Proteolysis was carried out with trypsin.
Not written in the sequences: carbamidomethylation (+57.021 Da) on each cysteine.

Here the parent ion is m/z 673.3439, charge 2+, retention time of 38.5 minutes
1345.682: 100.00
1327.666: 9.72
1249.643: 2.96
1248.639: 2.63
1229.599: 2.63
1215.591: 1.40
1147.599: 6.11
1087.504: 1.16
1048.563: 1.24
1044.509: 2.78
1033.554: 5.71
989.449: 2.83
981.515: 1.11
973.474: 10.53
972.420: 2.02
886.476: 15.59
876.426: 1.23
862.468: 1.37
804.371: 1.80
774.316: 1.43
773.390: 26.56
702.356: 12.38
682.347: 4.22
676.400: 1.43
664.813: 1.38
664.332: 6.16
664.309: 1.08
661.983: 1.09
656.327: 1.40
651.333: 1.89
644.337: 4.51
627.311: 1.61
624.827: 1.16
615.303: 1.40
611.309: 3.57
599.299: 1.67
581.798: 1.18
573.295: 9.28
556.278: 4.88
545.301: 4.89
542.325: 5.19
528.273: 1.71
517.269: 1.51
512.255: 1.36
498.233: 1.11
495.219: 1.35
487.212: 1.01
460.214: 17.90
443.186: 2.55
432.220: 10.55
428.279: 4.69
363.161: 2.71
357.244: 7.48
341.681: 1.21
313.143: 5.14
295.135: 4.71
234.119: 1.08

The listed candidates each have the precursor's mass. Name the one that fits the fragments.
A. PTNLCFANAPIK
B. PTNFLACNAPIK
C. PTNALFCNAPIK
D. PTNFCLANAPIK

B
Count of matched b and y ions: 10 for A, 16 for B, 12 for C and 12 for D.

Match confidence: 0.99
Ion assignments: 295.135 (b(3)-18), 313.143 (b(3)), 357.244 (y(3)), 363.161 (internal TNF), 428.279 (y(4)), 432.220 (a(4)), 443.186 (b(4)-17), 460.214 (b(4)), 517.269 (y(9)(2+)), 542.325 (y(5)), 545.301 (a(5)), 556.278 (b(5)-17), 573.295 (b(5)), 624.827 (y(11)(2+)), 627.311 (b(6)-17), 644.337 (b(6)), 664.332 (parent-18(2+)), 702.356 (y(6)), 773.390 (y(7)), 804.371 (b(7)), 886.476 (y(8)), 972.420 (b(9)-17), 989.449 (b(9)), 1033.554 (y(9)), 1147.599 (y(10)), 1248.639 (y(11)), 1249.643 (y(11) M+1), 1345.682 (parent)